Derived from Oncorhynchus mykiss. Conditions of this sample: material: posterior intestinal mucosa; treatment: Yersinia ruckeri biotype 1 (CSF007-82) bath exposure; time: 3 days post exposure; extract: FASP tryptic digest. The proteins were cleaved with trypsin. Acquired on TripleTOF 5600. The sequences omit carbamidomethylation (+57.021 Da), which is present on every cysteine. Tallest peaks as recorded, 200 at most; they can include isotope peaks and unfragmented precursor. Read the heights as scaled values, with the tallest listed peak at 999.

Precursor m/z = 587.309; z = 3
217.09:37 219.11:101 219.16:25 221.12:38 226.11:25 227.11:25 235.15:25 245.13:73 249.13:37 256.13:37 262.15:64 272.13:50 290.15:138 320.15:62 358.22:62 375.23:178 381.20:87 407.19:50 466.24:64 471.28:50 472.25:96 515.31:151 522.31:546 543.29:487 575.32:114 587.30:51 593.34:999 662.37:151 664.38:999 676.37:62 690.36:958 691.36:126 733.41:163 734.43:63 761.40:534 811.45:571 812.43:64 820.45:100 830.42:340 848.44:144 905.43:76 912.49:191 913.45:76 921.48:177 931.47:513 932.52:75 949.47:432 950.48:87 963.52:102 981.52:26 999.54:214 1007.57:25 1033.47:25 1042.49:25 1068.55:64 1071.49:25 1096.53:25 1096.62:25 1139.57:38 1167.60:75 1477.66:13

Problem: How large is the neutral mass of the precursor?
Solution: That works out to 1758.905 Da: (m/z − 1.00728) × 3.

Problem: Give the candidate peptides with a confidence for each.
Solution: DRTVAFASTFAAFLSR
Match confidence: confident

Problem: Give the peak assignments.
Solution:
219.11  internal-AF
245.13  y2-NH3
262.15  y2
272.13  b2
358.22  y3-NH3
375.23  y3
381.20  b7++
466.24  b9-H2O++
472.25  b4
522.31  y4
543.29  b5
593.34  y5
662.37  a6
664.38  y6
690.36  b6
691.36  b6 iso1
733.41  a7
761.40  b7
811.45  y7
830.42  b8-H2O
848.44  b8
912.49  y8
921.48  a9
931.47  b9-H2O
949.47  b9
950.48  b9 iso1
981.52  y9-H2O
999.54  y9
1068.55  a10
1096.53  b10
1167.60  b11